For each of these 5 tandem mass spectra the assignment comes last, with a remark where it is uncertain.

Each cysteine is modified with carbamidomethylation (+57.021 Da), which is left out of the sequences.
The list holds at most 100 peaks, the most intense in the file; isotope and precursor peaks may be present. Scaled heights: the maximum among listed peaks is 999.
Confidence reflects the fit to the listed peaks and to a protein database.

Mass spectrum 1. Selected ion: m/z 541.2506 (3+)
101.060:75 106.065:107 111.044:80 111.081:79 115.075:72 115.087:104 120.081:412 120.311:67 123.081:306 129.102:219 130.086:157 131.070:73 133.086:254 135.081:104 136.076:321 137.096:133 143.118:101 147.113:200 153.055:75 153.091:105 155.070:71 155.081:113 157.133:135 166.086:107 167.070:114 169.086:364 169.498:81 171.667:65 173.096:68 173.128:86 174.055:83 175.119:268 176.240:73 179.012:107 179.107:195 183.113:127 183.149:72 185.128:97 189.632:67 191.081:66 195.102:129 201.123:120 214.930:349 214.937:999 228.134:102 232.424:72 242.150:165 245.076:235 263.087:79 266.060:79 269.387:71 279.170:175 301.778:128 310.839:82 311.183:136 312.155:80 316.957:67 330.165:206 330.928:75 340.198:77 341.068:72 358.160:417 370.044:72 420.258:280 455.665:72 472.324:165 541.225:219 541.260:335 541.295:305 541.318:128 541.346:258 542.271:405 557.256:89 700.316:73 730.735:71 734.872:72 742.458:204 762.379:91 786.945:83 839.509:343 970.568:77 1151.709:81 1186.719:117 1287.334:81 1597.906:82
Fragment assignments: no ion series assigned
Matches: none found

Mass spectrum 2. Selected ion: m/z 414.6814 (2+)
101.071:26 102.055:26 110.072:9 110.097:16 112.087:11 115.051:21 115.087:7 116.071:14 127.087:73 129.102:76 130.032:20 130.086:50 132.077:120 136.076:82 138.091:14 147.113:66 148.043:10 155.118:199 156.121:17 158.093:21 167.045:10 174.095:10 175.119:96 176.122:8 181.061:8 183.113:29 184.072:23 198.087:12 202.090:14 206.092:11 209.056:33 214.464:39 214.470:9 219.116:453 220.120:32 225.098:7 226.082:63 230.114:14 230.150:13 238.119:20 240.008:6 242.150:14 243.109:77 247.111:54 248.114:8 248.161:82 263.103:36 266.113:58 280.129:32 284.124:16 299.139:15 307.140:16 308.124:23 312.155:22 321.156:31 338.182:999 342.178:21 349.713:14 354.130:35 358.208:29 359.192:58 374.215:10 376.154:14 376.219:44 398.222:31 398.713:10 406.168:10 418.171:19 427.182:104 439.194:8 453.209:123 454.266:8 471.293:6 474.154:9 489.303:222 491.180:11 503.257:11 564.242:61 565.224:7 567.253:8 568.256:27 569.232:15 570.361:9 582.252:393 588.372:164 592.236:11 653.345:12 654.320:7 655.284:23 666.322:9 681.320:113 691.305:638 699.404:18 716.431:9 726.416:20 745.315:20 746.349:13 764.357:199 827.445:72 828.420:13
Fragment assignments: no ion series assigned
Matches: not identified

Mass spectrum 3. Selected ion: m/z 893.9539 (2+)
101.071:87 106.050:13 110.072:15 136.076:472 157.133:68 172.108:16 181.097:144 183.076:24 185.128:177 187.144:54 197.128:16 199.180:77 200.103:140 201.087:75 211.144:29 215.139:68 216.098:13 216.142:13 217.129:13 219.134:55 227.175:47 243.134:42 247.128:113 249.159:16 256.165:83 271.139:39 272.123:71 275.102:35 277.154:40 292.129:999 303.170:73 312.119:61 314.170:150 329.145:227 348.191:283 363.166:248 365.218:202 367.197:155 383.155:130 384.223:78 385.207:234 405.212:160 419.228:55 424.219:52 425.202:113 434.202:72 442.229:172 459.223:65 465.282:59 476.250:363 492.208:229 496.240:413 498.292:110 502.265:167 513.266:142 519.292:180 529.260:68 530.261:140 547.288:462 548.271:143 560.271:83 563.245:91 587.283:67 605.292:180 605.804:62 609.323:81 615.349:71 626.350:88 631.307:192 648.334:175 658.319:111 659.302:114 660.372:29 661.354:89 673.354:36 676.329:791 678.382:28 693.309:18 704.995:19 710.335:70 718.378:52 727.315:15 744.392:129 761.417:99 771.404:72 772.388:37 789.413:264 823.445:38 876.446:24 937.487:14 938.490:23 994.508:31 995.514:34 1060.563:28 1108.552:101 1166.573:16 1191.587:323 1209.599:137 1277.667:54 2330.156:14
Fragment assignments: no ion series assigned
Matches: unassigned

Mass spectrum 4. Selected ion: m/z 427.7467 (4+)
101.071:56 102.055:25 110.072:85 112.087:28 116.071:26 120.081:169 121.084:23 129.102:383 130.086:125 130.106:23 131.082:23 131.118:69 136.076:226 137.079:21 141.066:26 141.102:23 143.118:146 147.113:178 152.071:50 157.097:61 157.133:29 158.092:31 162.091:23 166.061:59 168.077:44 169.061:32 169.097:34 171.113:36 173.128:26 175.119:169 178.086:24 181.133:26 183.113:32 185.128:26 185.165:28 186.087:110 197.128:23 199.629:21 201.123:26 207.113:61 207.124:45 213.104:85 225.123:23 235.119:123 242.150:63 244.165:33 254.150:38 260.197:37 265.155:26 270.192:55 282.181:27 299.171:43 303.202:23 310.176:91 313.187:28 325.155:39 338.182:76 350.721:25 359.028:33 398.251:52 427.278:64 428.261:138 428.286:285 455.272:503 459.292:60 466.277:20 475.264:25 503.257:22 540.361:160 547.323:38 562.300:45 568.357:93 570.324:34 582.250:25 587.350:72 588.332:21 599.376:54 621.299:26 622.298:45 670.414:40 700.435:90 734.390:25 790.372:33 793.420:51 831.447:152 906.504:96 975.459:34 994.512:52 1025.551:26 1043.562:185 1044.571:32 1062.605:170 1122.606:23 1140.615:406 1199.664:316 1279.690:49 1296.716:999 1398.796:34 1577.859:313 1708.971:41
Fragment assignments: y1 = 147.113, y2 = 310.176, y6 = 793.420, y7 = 906.504, y8 = 1043.562, y9 = 1140.615, b2 = 270.192, b3 = 398.251, b3²⁺ = 199.629, b4 = 455.272, b5 = 568.357, b12 = 1398.796, y1-H2O = 129.102, y1-NH3 = 130.086, y8-H2O = 1025.551, y9-H2O = 1122.606, y9-NH3²⁺ = 562.300, a4 = 427.278, a5 = 540.361, int(IQG) = 299.171, Q immonium = 101.071, E immonium = 102.055, H immonium = 110.072, R-NH3 immonium = 112.087, Y immonium = 136.076, y1-H2O M+1 = 130.106, Y immonium M+1 = 137.079, y8 M+1 = 1044.571
Matches: {"RIQGIPHLRPTEYK": 0.99}
Modified residues: none | Elemental formula: C77H126N24O20 | Calculated monoisotopic mass: 1706.9580 Da | Intensity explained: 37%

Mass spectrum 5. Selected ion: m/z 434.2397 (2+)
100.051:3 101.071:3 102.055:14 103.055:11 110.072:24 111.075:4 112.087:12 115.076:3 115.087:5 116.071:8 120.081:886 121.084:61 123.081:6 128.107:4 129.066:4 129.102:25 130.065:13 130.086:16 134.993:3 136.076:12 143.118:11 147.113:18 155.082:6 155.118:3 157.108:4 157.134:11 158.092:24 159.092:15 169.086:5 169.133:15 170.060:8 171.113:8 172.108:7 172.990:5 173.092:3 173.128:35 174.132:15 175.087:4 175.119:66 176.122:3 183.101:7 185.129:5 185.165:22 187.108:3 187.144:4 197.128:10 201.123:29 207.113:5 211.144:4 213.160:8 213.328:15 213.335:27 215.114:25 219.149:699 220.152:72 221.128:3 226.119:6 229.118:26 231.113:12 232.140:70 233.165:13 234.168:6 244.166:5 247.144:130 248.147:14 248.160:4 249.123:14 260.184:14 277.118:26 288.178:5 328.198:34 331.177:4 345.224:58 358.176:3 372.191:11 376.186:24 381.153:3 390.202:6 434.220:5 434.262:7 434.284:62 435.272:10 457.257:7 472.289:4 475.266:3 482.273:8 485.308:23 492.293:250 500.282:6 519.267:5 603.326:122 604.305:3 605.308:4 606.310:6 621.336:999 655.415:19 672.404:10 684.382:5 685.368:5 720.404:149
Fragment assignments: y1 = 175.119, y2 = 232.140, y3 = 345.224, y4 = 492.293, y5 = 621.336, y6 = 720.404, b2 = 247.144, b3 = 376.186, y1-H2O = 157.108, y1-NH3 = 158.092, y2-NH3 = 215.114, y3-NH3 = 328.198, y4-NH3 = 475.266, y5-H2O = 603.326, y5-NH3 = 604.305, b3-H2O = 358.176, a2 = 219.149, int(LG-CO) = 143.118, int(LG) = 171.113, int(VE-CO) = 201.123, int(VE) = 229.118, int(EF-CO) = 249.123, int(EF) = 277.118, int(EFL-H2O) = 372.191, int(EFL) = 390.202, E immonium = 102.055, R-NH3 immonium = 112.087, F immonium = 120.081, F immonium M+1 = 121.084, y1 M+1 = 176.122, a2 M+1 = 220.152, b2 M+1 = 248.147
Matches: {"FVEFLGR": 0.95}
Modified residues: none | Elemental formula: C42H62N10O10 | Calculated monoisotopic mass: 866.4650 Da | Intensity explained: 85%

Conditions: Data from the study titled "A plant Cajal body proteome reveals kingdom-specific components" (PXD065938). The sample under study is from Nicotiana benthamiana. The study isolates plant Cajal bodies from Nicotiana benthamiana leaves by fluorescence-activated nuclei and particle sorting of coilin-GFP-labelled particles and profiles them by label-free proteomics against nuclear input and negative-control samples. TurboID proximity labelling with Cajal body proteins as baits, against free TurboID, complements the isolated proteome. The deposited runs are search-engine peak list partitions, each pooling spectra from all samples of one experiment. The protease used was trypsin. Peaks come from MaxQuant's processed lists, in which most multiply charged fragments are given as 1+.